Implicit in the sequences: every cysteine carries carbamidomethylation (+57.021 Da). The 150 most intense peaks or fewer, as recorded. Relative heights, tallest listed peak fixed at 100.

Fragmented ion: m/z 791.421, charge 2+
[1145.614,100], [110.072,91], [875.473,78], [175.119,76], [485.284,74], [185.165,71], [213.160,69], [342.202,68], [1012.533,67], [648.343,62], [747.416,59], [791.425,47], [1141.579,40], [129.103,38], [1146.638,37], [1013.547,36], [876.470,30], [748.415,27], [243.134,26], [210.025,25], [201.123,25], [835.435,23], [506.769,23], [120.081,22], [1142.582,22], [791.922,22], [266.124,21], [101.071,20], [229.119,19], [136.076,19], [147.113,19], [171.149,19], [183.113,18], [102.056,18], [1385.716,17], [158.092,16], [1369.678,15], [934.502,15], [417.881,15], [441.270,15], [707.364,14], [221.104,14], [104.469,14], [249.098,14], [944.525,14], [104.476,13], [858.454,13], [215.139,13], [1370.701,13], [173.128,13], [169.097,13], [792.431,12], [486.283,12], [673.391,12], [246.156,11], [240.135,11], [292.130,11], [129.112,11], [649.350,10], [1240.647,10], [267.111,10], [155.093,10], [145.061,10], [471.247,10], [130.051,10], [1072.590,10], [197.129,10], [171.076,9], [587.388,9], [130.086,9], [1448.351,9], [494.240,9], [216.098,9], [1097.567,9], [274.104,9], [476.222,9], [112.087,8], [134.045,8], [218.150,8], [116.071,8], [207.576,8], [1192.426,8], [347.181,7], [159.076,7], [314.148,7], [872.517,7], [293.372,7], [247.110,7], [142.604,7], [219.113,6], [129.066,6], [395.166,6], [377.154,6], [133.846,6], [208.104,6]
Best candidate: VLEVEHQVYPAAAR
Estimated confidence: firm
Mods: none
Molecular formula: C71H112N20O21
Monoisotopic mass: 1580.8311 Da
Intensity explained: 66%
Bonds covered: 10 of 13
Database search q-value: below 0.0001
Protein match: Phosphoribosylglycinamide formyltransferase (purN, A0ABR4RC61)
Protein positions: 177-190
Organism: Bordetella bronchiseptica
Observed mass: 1580.827 Da
Peaks accounted for: 101.071 imm Q, 102.056 imm E, 110.072 imm H, 112.087 imm R-17, 129.112 imm R, 136.076 imm Y, 158.092 y1-17, 169.097 internal-PA, 175.119 y1, 185.165 a2, 201.123 internal-EV-28, 213.160 b2, 215.139 internal-LE-28, 229.119 internal-EV, 240.135 internal-PAA, 243.134 internal-LE, 246.156 y2, 249.098 internal-EH-18, 266.124 internal-HQ, 267.111 internal-EH, 342.202 b3, 377.154 internal-EHQ-18, 395.166 internal-EHQ, 441.270 b4, 471.247 internal-LEVE, 485.284 y5, 486.283 y5 isotope, 494.240 internal-VEHQ, 506.769 y9^2, 648.343 y6, 649.350 y6 isotope, 707.364 b6, 747.416 y7, 748.415 y7 isotope, 791.425 precursor^2, 791.922 precursor^2 isotope, 835.435 b7, 858.454 y8-17, 875.473 y8, 876.470 y8 isotope, 934.502 b8, 1012.533 y9, 1097.567 b9, 1141.579 y10, 1142.582 y10 isotope, 1240.647 y11, 1369.678 y12

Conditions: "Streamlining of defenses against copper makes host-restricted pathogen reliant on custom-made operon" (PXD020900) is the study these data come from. Source species: Bordetella bronchiseptica. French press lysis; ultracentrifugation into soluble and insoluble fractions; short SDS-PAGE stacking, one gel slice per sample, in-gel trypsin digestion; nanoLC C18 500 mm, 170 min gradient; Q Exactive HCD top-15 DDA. Sample details: material: cells; medium: Stainer-Scholte medium. Protease: trypsin. These spectra were measured on Q Exactive.